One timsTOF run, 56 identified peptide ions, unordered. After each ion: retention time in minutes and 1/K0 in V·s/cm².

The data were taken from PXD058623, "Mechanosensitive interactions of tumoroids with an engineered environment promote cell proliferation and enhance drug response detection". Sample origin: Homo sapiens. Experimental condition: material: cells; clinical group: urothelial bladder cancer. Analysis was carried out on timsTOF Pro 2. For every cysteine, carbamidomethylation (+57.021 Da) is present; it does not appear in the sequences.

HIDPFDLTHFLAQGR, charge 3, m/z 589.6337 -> 1/K0 0.856, RT 37.8 min
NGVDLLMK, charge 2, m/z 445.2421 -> 1/K0 0.763, RT 25.9 min
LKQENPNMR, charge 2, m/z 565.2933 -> 1/K0 0.877, RT 6.3 min
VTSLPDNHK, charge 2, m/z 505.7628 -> 1/K0 0.805, RT 7.0 min
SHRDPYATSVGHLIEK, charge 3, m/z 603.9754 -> 1/K0 0.871, RT 17.3 min
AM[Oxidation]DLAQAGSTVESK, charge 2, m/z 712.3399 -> 1/K0 0.949, RT 13.0 min
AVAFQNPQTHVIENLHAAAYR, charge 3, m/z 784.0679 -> 1/K0 1.001, RT 26.7 min
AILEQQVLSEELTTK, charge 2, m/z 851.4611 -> 1/K0 1.054, RT 33.0 min
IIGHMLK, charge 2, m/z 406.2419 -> 1/K0 0.762, RT 16.3 min
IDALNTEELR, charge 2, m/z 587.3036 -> 1/K0 0.861, RT 13.3 min
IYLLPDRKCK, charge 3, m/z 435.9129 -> 1/K0 0.769, RT 29.0 min
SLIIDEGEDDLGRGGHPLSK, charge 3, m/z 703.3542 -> 1/K0 0.918, RT 23.7 min
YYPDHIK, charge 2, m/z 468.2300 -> 1/K0 0.799, RT 9.8 min
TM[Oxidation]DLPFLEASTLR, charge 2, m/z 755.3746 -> 1/K0 0.990, RT 36.5 min
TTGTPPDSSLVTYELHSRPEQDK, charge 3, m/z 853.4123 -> 1/K0 0.986, RT 22.9 min
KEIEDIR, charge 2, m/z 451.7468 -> 1/K0 0.783, RT 8.8 min
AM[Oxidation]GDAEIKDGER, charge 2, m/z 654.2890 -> 1/K0 0.928, RT 6.7 min
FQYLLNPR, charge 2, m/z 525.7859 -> 1/K0 0.861, RT 27.1 min
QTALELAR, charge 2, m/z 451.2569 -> 1/K0 0.796, RT 17.5 min
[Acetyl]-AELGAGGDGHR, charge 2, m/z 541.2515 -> 1/K0 0.869, RT 11.2 min
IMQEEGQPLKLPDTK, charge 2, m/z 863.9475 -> 1/K0 1.067, RT 22.1 min
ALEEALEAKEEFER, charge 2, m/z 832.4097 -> 1/K0 1.085, RT 24.7 min
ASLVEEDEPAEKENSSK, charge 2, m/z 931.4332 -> 1/K0 1.090, RT 11.0 min
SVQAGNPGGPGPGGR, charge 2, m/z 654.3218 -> 1/K0 0.879, RT 8.1 min
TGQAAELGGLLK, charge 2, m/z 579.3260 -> 1/K0 0.865, RT 28.5 min
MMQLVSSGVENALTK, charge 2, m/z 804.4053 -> 1/K0 1.033, RT 32.7 min
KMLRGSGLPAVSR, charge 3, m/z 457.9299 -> 1/K0 0.797, RT 13.2 min
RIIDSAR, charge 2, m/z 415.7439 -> 1/K0 0.776, RT 6.8 min
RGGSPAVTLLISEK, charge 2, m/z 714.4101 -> 1/K0 0.979, RT 26.6 min
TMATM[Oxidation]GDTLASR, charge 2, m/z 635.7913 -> 1/K0 0.909, RT 12.4 min
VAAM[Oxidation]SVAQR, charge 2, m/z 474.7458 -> 1/K0 0.780, RT 6.9 min
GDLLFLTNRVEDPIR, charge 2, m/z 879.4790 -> 1/K0 1.113, RT 34.8 min
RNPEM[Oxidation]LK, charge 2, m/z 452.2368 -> 1/K0 0.778, RT 5.6 min
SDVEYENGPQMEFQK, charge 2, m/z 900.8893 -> 1/K0 1.056, RT 22.7 min
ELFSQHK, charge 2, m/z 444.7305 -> 1/K0 0.761, RT 9.7 min
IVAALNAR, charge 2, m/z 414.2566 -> 1/K0 0.767, RT 14.9 min
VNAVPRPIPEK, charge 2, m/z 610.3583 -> 1/K0 0.896, RT 13.0 min
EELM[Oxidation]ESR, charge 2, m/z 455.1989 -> 1/K0 0.777, RT 6.9 min
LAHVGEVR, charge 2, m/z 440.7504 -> 1/K0 0.779, RT 8.3 min
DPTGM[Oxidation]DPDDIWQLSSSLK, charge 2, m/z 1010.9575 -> 1/K0 1.156, RT 37.6 min
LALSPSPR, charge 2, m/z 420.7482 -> 1/K0 0.757, RT 15.6 min
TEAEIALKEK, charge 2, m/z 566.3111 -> 1/K0 0.898, RT 11.7 min
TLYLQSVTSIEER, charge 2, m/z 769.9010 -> 1/K0 1.023, RT 31.7 min
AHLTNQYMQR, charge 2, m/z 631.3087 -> 1/K0 0.905, RT 10.3 min
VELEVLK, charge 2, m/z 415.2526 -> 1/K0 0.776, RT 28.0 min
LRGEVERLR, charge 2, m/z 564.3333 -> 1/K0 0.857, RT 28.8 min
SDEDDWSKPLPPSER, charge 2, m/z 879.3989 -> 1/K0 1.047, RT 17.7 min
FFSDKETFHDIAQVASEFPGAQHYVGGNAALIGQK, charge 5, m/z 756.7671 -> 1/K0 0.958, RT 38.4 min
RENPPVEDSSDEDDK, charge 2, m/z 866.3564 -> 1/K0 1.005, RT 7.0 min
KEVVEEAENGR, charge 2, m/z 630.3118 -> 1/K0 0.891, RT 7.2 min
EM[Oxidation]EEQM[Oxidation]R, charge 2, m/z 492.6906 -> 1/K0 0.768, RT 4.2 min
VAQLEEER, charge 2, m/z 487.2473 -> 1/K0 0.809, RT 9.8 min
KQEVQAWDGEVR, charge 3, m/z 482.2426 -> 1/K0 0.761, RT 15.2 min
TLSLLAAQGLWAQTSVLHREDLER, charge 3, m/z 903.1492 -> 1/K0 1.068, RT 38.1 min
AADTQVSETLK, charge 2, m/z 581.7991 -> 1/K0 0.863, RT 12.8 min
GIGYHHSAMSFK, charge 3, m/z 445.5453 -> 1/K0 0.778, RT 13.0 min